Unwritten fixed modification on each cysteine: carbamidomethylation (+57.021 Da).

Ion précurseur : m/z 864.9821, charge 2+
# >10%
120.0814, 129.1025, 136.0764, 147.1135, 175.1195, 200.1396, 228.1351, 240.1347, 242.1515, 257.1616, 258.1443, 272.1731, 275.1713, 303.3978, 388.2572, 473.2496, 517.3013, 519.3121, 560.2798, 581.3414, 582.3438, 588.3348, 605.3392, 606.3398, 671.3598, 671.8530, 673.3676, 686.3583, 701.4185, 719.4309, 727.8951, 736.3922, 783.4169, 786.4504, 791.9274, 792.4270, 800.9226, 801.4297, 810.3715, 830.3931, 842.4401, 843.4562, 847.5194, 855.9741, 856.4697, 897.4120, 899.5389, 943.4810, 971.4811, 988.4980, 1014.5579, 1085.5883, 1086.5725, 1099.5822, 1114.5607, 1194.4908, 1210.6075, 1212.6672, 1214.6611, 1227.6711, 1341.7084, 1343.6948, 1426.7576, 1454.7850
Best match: NITVREEEKLELQK 99%
Modified residues: none; Chemical formula: C74H129N21O26; Theoretical neutral mass: 1727.9418 Da; Share of listed intensity explained: 41%; Backbone bonds with an ion: 8 of 13; Source protein: U5 small nuclear ribonucleoprotein 200 kDa helicase (SNRNP200, O75643); Species: Homo sapiens; Neutral mass: 1727.950 Da
Fragment assignments: [(147.1135, "y1"), (275.1713, "y2"), (388.2572, "y3"), (517.3013, "y4"), (228.1351, "b2"), (842.4401, "b7"), (971.4811, "b8"), (1099.5822, "b9"), (1212.6672, "b10"), (1341.7084, "b11"), (671.3598, "b11++"), (1454.7850, "b12"), (727.8951, "b12++"), (791.9274, "b13++"), (129.1025, "y1-H2O"), (257.1616, "y2-H2O"), (258.1443, "y2-NH3"), (783.4169, "b13-NH3++"), (200.1396, "a2"), (855.9741, "p-H2O++"), (856.4697, "p-NH3++"), (792.4270, "b13++ 13C")]

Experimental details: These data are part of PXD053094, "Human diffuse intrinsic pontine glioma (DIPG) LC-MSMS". The sample was sourced from Homo sapiens. The proteins were cleaved with trypsin. Instrument: Q Exactive HF (fragmentation by HCD).